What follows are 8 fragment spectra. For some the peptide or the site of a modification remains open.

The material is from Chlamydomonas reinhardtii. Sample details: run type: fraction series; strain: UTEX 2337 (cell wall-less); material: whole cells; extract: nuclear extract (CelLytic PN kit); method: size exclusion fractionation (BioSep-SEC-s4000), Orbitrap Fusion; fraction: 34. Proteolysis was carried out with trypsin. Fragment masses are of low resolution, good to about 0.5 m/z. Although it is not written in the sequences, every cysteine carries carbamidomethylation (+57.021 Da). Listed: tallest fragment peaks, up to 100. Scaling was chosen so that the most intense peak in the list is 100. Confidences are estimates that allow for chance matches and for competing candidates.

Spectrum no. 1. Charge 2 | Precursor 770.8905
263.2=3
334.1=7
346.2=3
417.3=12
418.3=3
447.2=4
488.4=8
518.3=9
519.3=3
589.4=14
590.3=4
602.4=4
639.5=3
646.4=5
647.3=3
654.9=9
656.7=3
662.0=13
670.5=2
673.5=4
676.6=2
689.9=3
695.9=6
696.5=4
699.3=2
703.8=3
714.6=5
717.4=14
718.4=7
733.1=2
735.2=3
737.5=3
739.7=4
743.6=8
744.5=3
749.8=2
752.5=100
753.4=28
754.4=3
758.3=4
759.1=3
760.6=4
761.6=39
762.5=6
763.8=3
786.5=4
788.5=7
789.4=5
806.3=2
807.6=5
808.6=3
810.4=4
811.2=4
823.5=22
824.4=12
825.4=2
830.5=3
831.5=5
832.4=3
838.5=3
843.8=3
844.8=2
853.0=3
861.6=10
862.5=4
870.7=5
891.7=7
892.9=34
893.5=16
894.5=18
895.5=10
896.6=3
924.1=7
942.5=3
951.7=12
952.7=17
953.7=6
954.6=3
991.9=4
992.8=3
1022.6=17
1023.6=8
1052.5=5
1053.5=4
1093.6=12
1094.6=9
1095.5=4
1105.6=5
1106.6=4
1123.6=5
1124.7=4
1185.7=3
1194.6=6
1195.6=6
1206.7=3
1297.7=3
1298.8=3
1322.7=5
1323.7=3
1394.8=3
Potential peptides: {"DFALAQAAYTAAQAK as its M+1 isotope": "99%"}
Modifications: none | Theoretical neutral mass: 1538.7729 Da | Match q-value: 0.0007 | Protein's organism: Chlamydomonas reinhardtii
Peak identities:
- 752.5: y7
- 761.6: parent-H2O^2
- 753.4: y7 isotope
- 823.5: y8
- 894.5: y9
- 1022.6: y10
- 717.4: b7
- 589.4: y6
- 1093.6: y11
- 824.4: y8 isotope
- 951.7: b9
- 417.3: y4
- 895.5: y9 isotope
- 1094.6: y11 isotope
- 518.3: b5
- 488.4: y5
- 1023.6: y10 isotope
- 788.5: b8
- 718.4: b7 isotope
- 334.1: b3
- 1194.6: b12
- 646.4: b6
- 1322.7: b13
- 1052.5: b10
- 1123.6: b11
- 1105.6: b11-H2O
- 447.2: b4
- 590.3: y6 isotope
- 1124.7: b11 isotope
- 519.3: b5 isotope
- 346.2: y3
- 1323.7: b13 isotope
- 418.3: y4 isotope
- 1206.7: y12
- 647.3: b6 isotope
- 263.2: b2

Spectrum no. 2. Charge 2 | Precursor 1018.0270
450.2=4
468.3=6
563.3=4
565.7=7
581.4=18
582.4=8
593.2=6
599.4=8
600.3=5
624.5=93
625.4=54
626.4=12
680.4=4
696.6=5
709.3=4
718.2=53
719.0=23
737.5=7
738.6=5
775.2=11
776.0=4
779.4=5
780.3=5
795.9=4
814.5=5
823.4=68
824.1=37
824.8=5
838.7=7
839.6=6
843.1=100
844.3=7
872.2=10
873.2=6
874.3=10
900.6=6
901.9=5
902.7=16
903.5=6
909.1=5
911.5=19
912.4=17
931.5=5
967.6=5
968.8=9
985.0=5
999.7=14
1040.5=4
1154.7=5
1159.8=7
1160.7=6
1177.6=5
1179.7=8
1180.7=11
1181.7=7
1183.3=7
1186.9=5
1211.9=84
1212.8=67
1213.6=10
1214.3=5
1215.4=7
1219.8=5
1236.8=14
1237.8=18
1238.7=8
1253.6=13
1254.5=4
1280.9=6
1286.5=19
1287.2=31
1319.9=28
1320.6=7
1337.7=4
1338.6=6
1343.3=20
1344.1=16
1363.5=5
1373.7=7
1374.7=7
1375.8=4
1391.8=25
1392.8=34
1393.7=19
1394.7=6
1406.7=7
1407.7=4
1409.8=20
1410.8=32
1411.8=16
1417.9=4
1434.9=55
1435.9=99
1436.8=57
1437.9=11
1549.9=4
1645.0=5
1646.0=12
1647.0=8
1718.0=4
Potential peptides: {"ETGTPLPTGPDETLPPLAAR as its M+2 isotope": "99%"}
Modifications: none | Theoretical neutral mass: 2032.0477 Da | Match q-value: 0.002 | Protein's organism: Chlamydomonas reinhardtii
Peak identities:
- 624.5: y6
- 823.4: y16^2
- 1434.9: y14
- 718.2: y14^2
- 1319.9: y13-H2O
- 1391.8: b14-H2O
- 1409.8: b14
- 581.4: b6-H2O
- 1236.8: y12
- 582.4: b6-H2O isotope
- 1179.7: y11
- 599.4: b6
- 838.7: y8
- 737.5: y7
- 468.3: b5-H2O
- 1219.8: y12-NH3
- 967.6: y9
- 1645.0: y16
- 696.6: b7
- 779.4: b8-H2O
- 1177.6: b12-H2O
- 1337.7: y13
- 1417.9: y14-NH3

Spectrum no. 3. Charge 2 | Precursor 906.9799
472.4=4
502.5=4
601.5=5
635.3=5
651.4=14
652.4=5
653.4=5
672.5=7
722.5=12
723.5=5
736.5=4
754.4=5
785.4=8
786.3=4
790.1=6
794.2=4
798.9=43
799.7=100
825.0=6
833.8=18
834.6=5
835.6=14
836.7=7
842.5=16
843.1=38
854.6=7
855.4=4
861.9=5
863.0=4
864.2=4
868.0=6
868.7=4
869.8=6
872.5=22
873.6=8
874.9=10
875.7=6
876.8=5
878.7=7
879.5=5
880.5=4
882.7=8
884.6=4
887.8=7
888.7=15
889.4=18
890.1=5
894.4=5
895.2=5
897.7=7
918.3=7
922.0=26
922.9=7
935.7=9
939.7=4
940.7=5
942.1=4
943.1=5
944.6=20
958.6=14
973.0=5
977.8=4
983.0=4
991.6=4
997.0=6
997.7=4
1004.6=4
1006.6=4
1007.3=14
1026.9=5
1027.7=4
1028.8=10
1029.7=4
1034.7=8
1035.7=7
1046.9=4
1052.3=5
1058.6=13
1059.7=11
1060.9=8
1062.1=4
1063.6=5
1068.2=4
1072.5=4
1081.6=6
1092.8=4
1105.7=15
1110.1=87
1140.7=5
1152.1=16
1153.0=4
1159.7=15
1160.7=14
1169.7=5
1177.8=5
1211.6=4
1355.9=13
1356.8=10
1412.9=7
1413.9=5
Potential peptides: {"GASPSGPVTWSLAEALLR as its M+1 isotope": "99%"}
Modifications: none | Theoretical neutral mass: 1810.9577 Da | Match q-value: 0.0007 | Protein's organism: Chlamydomonas reinhardtii
Peak identities:
- 798.9: y15^2
- 872.5: y8
- 842.5: y16^2
- 1159.7: y10
- 1058.6: y9
- 1355.9: y12
- 1059.7: y9 isotope
- 1356.8: y12 isotope
- 873.6: y8 isotope
- 1412.9: y13
- 672.5: y6
- 854.6: y8-H2O
- 1413.9: y13 isotope
- 635.3: b8-H2O
- 1140.7: b12
- 754.4: b9
- 601.5: y5
- 472.4: y4
- 736.5: b9-H2O
- 1211.6: b13

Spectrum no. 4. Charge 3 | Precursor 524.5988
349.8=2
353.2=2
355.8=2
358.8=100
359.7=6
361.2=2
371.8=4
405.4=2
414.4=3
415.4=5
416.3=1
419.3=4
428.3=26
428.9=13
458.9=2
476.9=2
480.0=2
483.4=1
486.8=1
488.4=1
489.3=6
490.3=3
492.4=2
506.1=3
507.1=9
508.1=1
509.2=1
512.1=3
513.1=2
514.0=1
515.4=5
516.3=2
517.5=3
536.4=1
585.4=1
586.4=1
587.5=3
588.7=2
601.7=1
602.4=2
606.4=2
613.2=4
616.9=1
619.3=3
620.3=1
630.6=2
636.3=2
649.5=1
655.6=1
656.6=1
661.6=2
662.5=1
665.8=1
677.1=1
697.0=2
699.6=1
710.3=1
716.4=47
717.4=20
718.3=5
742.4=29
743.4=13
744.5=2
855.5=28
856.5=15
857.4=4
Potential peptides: {"RVELDELPEEWR as its M+1 isotope": "99%"}
Modifications: none | Theoretical neutral mass: 1569.7787 Da | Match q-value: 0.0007 | Protein's organism: Chlamydomonas reinhardtii
Peak identities:
- 358.8: y5^2
- 716.4: y5
- 742.4: b6
- 855.5: b7
- 428.3: b7^2
- 717.4: y5 isotope
- 856.5: b7 isotope
- 743.4: b6 isotope
- 415.4: y6^2
- 371.8: b6^2
- 619.3: y4
- 476.9: b8^2
- 620.3: y4 isotope

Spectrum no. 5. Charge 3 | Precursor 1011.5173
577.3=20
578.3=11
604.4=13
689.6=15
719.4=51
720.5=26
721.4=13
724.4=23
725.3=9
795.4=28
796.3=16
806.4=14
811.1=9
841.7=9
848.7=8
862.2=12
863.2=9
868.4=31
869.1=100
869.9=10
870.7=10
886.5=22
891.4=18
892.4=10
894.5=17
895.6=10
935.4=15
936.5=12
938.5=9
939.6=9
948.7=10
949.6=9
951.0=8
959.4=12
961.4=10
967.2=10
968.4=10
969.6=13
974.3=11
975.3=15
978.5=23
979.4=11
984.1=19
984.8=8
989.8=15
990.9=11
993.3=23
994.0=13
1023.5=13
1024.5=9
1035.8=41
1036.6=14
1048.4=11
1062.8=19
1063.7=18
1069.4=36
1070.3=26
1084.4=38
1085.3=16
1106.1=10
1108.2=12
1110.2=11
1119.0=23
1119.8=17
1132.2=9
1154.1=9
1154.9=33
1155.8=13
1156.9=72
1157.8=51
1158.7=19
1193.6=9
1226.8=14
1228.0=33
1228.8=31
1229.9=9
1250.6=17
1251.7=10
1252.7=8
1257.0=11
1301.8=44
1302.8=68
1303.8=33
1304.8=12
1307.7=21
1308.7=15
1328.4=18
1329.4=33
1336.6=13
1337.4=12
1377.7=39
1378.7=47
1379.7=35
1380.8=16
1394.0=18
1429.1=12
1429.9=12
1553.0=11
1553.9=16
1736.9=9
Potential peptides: {"YLEGGAKPVVAAVQ(deam)GVALGGGLEVAM(ox)GCNAR as its M+1 isotope": "55%", "YLEGGAKPVVAAVQGVALGGGLEVAM(ox)GCNAR as its M+2 isotope": "35%"}
Protein's organism: Chlamydomonas reinhardtii
Peak identities, assuming the first:
- 1156.9: y24^2 or b12
- 719.4: b7
- 1069.4: b23^2
- 1154.9: b25^2
- 1228.0: b26^2
- 795.4: y7
- 720.5: b7 isotope
- 724.4: y6
- 1307.7: y13
- 577.3: y5
- 1394.0: b29^2
- 894.5: y8
- 1250.6: y12
- 796.3: y7 isotope
- 1308.7: y13 isotope
- 1336.6: b28^2
- 1023.5: y9
- 1257.0: y26^2 or b27^2
- 974.3: y20^2
- 895.6: y8 isotope
- 948.7: b21^2
- 1251.7: y12 isotope
- 938.5: y19^2
- 725.3: y6 isotope
- 1024.5: y9 isotope
- 1193.6: y11

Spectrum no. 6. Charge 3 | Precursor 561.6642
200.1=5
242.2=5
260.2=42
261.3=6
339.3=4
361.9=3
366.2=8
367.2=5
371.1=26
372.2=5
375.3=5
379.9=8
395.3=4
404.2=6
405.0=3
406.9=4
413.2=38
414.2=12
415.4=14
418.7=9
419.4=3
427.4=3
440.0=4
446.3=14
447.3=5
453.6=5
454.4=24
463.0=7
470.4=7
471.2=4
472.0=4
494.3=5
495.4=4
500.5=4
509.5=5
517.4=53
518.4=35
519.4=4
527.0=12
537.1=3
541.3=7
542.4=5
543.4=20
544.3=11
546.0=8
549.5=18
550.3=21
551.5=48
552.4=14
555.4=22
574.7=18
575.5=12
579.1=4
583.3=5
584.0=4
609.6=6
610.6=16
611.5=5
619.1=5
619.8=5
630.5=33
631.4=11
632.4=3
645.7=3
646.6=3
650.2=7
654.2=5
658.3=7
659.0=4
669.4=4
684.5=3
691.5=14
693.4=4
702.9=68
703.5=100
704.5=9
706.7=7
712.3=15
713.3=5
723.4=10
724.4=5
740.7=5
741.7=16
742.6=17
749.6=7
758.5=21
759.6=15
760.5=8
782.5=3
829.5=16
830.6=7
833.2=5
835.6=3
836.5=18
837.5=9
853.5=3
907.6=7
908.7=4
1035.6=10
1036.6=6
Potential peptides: {"QAAIKDLLAQLAADIK as its M+1 isotope": "99%"}
Modifications: none | Theoretical neutral mass: 1680.9774 Da | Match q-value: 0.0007 | Protein's organism: Chlamydomonas reinhardtii
Peak identities:
- 702.9: b14-H2O^2
- 517.4: y5
- 260.2: y2
- 630.5: y6
- 555.4: parent-H2O^3
- 758.5: y7
- 836.5: b8-NH3
- 829.5: y8
- 712.3: b14^2
- 446.3: y4
- 415.4: y8^2
- 527.0: b10^2
- 631.4: y6 isotope
- 723.4: b7-NH3
- 1035.6: b10-NH3
- 837.5: b8-NH3 isotope
- 366.2: b4-H2O
- 830.6: y8 isotope
- 1036.6: b10-NH3 isotope
- 724.4: b7-NH3 isotope
- 375.3: y3
- 447.3: y4 isotope
- 200.1: b2
- 242.2: y2-H2O
- 853.5: b8
- 835.6: b8-H2O

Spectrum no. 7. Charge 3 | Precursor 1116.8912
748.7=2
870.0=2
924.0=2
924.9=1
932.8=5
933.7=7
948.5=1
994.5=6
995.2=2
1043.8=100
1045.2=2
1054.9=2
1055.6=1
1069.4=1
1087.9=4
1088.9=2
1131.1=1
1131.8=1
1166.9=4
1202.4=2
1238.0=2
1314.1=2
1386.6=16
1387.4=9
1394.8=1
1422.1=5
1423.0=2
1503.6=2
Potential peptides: {"AALSYAPEAAAASPDDGRPAAPPEPLLASTSAPSK as its M+1 isotope": "90%"}
Modifications: none | Theoretical neutral mass: 3346.6681 Da | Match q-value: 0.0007 | Protein's organism: Chlamydomonas reinhardtii
Peak identities:
- 1386.6: y29^2
- 1166.9: y24^2
- 1202.4: y25^2
- 1238.0: y26^2
- 1054.9: y11-NH3
- 748.7: y8

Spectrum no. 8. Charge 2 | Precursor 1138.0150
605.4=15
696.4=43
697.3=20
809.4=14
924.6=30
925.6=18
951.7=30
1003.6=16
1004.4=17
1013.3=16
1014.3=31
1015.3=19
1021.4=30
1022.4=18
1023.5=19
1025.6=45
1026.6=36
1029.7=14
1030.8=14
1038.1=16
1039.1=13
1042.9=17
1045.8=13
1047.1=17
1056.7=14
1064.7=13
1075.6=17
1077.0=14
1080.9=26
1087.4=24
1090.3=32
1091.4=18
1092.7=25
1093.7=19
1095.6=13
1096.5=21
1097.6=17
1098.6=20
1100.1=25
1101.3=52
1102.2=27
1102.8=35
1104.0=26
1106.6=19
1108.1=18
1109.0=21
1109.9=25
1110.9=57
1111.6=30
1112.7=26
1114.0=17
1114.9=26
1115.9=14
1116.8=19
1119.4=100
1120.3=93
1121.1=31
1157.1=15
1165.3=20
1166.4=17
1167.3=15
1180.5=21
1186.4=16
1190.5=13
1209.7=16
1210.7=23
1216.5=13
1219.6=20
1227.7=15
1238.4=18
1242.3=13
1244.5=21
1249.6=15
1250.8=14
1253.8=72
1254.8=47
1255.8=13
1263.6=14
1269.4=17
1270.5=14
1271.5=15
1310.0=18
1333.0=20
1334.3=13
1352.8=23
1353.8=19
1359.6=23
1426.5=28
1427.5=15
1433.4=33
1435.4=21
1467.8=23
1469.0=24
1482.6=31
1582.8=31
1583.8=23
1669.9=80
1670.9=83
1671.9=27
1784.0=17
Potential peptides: {"ACEMISDDVDLTDLSAMLFK as its M+1 isotope": "99%"}
Modifications: only the fixed ones | Theoretical neutral mass: 2273.0266 Da | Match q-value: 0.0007 | Protein's organism: Chlamydomonas reinhardtii
Peak identities:
- 1670.9: y15 isotope
- 1669.9: y15
- 1253.8: y11
- 1254.8: y11 isotope
- 1025.6: y9
- 696.4: y6
- 1026.6: y9 isotope
- 1582.8: y14
- 924.6: y8
- 1021.4: b9
- 1469.0: y13 isotope
- 1583.8: y14 isotope
- 1352.8: y12
- 1467.8: y13
- 697.3: y6 isotope
- 1353.8: y12 isotope
- 1022.4: b9 isotope
- 925.6: y8 isotope
- 605.4: b5
- 1249.6: b11
- 809.4: y7